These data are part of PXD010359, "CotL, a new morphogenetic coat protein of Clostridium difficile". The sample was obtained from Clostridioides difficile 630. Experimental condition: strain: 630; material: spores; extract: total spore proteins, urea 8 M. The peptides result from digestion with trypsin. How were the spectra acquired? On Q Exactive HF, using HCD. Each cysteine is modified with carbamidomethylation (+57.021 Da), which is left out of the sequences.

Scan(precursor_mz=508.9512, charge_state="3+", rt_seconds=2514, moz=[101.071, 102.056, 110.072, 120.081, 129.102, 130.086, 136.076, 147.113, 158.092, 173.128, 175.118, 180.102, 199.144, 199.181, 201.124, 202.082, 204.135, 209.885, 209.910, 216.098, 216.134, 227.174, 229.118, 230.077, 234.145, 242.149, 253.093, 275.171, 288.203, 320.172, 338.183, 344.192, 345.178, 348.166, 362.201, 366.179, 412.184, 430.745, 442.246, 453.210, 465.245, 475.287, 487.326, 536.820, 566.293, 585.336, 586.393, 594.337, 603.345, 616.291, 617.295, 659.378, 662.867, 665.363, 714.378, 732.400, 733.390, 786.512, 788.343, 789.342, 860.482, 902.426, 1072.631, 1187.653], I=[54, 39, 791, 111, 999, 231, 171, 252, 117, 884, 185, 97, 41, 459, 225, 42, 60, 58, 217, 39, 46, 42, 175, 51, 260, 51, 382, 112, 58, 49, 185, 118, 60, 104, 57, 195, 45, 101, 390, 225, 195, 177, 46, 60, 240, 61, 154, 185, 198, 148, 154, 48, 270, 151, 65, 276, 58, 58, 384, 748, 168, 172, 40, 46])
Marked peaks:
147.113  y1
234.145  y2
362.201  y3
475.287  y4
603.345  y5
732.400  y6
860.482  y7
430.745  y7(2+)
1072.631  y9
536.820  y9(2+)
1187.653  y10
594.337  y10(2+)
662.867  y11(2+)
442.246  y11(3+)
201.124  b2
338.183  b3
453.210  b4
566.293  b5
665.363  b6
129.102  y1-H2O
130.086  y1-NH3
216.134  y2-H2O
344.192  y3-H2O
345.178  y3-NH3
585.336  y5-H2O
714.378  y6-H2O
320.172  b3-H2O
173.128  a2
216.098  int(QS)
229.118  int(DL)
242.149  int(QL)
253.093  int(HD)
366.179  int(LHD)
465.245  int(HDLV)
101.071  Imm-Q
102.056  Imm-E
110.072  Imm-H
First choice: SLHDLVKEQLQSK
How sure: 99%
Also possible: none
Mods: none; Elemental formula: C66H113N19O22; Calculated monoisotopic mass: 1523.8308 Da; Explained intensity: 67%; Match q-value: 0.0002